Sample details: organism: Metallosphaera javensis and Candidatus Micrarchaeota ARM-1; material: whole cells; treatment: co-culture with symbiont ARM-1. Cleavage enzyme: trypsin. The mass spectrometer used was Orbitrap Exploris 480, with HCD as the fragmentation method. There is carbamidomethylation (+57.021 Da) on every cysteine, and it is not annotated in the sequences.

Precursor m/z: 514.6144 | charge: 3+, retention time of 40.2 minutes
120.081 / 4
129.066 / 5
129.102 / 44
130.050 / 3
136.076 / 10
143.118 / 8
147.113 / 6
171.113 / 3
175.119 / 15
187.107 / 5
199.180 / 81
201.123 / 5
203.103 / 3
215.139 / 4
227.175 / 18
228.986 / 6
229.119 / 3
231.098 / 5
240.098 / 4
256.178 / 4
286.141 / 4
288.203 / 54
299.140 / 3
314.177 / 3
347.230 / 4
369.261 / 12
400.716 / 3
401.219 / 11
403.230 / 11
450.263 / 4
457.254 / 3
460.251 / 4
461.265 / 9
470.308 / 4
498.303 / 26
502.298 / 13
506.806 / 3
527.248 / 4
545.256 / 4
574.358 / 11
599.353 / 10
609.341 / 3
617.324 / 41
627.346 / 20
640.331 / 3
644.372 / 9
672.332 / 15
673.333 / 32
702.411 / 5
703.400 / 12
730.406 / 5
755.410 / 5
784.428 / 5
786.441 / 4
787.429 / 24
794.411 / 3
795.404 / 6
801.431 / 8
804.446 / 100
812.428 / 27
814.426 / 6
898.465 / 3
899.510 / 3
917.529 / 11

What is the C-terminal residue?
The residue is arginine (R).

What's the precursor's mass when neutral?
The value is 1540.821 Da, the product of (m/z − 1.00728) and 3.

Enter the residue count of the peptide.
Number of residues: 13.

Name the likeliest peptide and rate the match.
RVLEEQGLDVDIR
Probability: 99%

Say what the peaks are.
- y2, 288.203
- y5, 617.324
- b7, 812.428
- b4, 498.303
- y7, 787.429
- b5, 627.346
- y1, 175.119
- y4, 502.298
- b3, 369.261
- y3, 403.230
- a5, 599.353
- b7-NH3, 795.404
- y6, 730.406
- b6, 755.410
- a7, 784.428
- b2-NH3^2+, 120.081
- internal GLD, 286.141
- a4, 470.308
- b2, 256.178
- b7-H2O, 794.411
- b5-H2O, 609.341
- b5^2+, 314.177
- y8-NH3, 898.465

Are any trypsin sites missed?
Cleavage was missed after R1, for a total of 1.